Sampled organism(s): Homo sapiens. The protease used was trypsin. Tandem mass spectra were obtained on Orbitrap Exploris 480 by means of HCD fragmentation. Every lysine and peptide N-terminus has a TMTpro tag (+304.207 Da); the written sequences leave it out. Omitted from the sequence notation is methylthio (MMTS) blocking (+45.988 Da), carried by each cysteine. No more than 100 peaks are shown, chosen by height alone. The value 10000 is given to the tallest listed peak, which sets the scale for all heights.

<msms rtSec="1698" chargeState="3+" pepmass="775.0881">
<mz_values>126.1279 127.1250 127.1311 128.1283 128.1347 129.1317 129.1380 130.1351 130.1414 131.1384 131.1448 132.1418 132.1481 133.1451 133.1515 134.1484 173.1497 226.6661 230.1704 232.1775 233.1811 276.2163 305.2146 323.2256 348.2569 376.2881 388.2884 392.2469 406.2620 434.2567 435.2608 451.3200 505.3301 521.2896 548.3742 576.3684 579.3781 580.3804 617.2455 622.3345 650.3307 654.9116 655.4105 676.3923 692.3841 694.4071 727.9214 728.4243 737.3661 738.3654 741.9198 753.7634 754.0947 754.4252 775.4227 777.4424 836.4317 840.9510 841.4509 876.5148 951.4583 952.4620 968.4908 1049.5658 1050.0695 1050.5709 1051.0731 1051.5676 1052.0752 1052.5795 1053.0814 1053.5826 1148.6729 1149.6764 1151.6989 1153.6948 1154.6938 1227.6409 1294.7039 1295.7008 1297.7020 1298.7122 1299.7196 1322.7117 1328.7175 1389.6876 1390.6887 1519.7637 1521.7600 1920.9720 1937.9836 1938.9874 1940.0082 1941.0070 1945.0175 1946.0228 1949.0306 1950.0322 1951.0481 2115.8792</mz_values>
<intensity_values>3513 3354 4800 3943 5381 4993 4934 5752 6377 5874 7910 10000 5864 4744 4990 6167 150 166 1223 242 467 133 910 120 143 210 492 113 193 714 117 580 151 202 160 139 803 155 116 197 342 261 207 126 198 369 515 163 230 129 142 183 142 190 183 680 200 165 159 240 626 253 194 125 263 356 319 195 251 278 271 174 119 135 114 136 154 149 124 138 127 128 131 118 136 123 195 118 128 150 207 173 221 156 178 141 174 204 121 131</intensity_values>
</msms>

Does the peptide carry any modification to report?
Yes, the peptide bears oxidation on M9.

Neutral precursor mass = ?
That works out to 2322.242 Da: (m/z − 1.00728) × 3.

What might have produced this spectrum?
ESESVDKVM[Oxidation]DQK
Certainty: almost certain

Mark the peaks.
126.13 tag reporter, 127.13 tag reporter, 127.13 tag reporter, 128.13 tag reporter, 128.13 tag reporter, 129.13 tag reporter, 129.14 tag reporter, 130.14 tag reporter, 130.14 tag reporter, 131.14 tag reporter, 131.14 tag reporter, 132.14 tag reporter, 132.15 tag reporter, 133.15 tag reporter, 133.15 tag reporter, 134.15 tag reporter, 305.21 tag ion, 406.26 a1, 434.26 b1, 435.26 b1 isotope, 451.32 y1, 521.29 b2, 579.38 y2, 580.38 y2 isotope, 622.33 a3, 650.33 b3, 676.39 y3-H2O, 692.38 b7 2+, 694.41 y3, 737.37 b4, 738.37 b4 isotope, 741.92 b8 2+, 753.76 parent-CH4SO 3+, 754.09 parent-CH4SO 3+ isotope, 754.43 parent-CH4SO 3+ 2nd isotope, 777.44 y4-CH4SO, 836.43 b5, 876.51 y5-CH4SO, 951.46 b6, 952.46 b6 isotope

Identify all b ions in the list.
b1, b2, b3, b4, b5, b6, b7 and b8.